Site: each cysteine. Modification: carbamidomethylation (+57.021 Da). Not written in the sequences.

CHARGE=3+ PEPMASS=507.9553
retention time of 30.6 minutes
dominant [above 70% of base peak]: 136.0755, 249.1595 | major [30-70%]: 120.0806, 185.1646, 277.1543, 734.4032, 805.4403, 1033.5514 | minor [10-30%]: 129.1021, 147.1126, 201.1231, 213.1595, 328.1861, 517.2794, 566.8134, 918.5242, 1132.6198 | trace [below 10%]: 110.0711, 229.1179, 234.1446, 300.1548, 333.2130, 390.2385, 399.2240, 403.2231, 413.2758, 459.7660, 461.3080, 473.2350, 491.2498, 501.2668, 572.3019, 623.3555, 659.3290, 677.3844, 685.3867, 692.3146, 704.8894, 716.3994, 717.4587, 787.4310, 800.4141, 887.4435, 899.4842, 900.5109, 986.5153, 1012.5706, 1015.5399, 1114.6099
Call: LYLVDLAGSEKVSK
ID confidence: 0.99
Calculated mass: 1520.8450 Da; Mass error: -0.6 ppm; Matched intensity: 87%; Backbone bonds with an ion: 12 of 13; Measured neutral mass: 1520.844 Da
Identified fragments: y(1)-H2O 129.1021, imm. Y 136.0755, y(1) 147.1126, int. LV-CO 185.1646, int. DL-CO 201.1231, int. LV 213.1595, int. DL 229.1179, y(2) 234.1446, a(2) 249.1595, b(2) 277.1543, int. DLA 300.1548, int. LVD 328.1861, y(3) 333.2130, b(3) 390.2385, int. VDLA 399.2240, y(8)++ 403.2231, y(9)++ 459.7660, y(4) 461.3080, int. YLVD 491.2498, y(10)++ 517.2794, y(11)++ 566.8134, y(12)++ 623.3555, y(6) 677.3844, y(13)++ 704.8894, y(7)-H2O 716.3994, y(7) 734.4032, y(8)-H2O 787.4310, y(8) 805.4403, y(9)-H2O 900.5109, y(9) 918.5242, y(10)-H2O 1015.5399, y(10) 1033.5514, y(11)-H2O 1114.6099, y(11) 1132.6198

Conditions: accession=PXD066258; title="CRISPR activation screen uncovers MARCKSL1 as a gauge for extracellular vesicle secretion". Sampled organism(s): Homo sapiens. Enzymatic digestion was performed using trypsin. Fragmentation: HCD.